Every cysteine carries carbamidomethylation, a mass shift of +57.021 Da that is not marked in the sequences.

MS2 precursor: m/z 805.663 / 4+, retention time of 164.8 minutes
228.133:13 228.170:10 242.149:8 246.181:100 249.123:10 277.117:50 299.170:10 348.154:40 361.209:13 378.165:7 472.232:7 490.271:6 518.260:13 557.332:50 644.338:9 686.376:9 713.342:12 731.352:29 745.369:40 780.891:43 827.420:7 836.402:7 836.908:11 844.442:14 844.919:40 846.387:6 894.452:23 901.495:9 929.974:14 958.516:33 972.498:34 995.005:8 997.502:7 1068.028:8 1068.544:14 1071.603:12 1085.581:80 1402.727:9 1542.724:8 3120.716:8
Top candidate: VKSESGE(me)IAGIFEAVQASDTDLGSKEPVDVK
Match confidence: tentative
Alternative assignments: VKSE(me)SGEIAGIFEAVQASDTDLGSKEPVDVK (tentative)
The doubt is over which residue is modified.
Matched peaks for the first candidate:
228.133 13 internal-VQ
228.170 10 b2
242.149 8 internal-IAG
246.181 100 y2
249.123 10 internal-FE-CO
277.117 50 internal-FE
299.170 10 internal-AVQ
348.154 40 internal-FEA
361.209 13 y3
378.165 7 none
472.232 7 none
490.271 6 none
518.260 13 none
557.332 50 y5
644.338 9 y12^2
686.376 9 y6
713.342 12 b7-H2O
731.352 29 b7
745.369 40 y14^2
780.891 43 y15^2
827.420 7 b8-NH3
836.402 7 y16-NH3^2
836.908 11 y16-NH3^2 isotope
844.442 14 b8
844.919 40 y16^2
846.387 6 none
894.452 23 y17^2
901.495 9 y8
929.974 14 y18^2
958.516 33 y9
972.498 34 b10
995.005 8 none
997.502 7 none
1068.028 8 y20^2
1068.544 14 b11-NH3
1071.603 12 y10
1085.581 80 b11
1402.727 9 none
1542.724 8 none
3120.716 8 none

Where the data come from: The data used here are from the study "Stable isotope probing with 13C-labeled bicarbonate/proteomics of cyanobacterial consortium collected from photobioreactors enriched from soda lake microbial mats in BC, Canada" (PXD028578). The origin of the sample is Phormidium sp. OSCR. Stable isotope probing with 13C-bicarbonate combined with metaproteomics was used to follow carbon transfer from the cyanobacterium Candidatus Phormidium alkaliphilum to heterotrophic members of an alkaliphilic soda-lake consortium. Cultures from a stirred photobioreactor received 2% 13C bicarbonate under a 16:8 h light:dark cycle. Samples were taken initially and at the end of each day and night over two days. The sample: material: cell pellet; treatment: 13C-bicarbonate (2% 13C); setting: stirred photobioreactor, 16:8 h light:dark. Digestion enzyme: trypsin. Instrument and fragmentation method: Q Exactive, HCD.